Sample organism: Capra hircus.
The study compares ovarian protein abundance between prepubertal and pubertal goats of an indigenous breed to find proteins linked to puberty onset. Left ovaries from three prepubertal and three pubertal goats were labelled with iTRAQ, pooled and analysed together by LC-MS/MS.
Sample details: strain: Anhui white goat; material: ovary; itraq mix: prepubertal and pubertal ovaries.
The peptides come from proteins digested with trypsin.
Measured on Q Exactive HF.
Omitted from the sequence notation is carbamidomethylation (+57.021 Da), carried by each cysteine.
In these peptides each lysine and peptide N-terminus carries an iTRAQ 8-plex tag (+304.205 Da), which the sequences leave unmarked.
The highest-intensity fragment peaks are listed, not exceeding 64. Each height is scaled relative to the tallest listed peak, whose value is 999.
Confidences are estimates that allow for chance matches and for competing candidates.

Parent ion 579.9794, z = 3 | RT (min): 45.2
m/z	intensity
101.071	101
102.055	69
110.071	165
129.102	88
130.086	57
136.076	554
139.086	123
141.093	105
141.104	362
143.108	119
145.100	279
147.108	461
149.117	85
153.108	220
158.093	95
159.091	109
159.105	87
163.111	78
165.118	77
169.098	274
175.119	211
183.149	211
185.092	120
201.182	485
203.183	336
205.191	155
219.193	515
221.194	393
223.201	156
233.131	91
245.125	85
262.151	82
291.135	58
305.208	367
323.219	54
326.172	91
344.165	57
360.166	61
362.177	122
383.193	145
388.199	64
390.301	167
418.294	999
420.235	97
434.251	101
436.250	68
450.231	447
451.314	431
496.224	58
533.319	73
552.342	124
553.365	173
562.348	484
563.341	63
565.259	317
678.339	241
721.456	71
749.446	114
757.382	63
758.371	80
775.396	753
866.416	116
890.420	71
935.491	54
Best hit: IYPAVDPLDSTSR 99%
Mods: only the fixed ones | Molecular formula: C70[13C]7H124N19[15N]O25 | Calculated monoisotopic mass: 1736.9252 Da | Matched intensity: 39% | Protein's organism: Capra hircus
Fragment annotation: 175.119 -> y1 +R, 262.151 -> y2 +S, 450.231 -> y4 +ST, 565.259 -> y5 +D, 678.339 -> y6 +L, 775.396 -> y7 +P, 388.199 -> y7++, 890.420 -> y8 +D, 418.294 -> b1 +I, 749.446 -> b4 +YPA, 158.093 -> y1-NH3, 245.125 -> y2-NH3, 757.382 -> y7-H2O, 758.371 -> y7-NH3, 563.341 -> b2-H2O, 390.301 -> a1, 553.365 -> a2, 721.456 -> a4, 326.172 -> DPL internal, 383.193 -> PAVD internal, 136.076 -> Imm-Y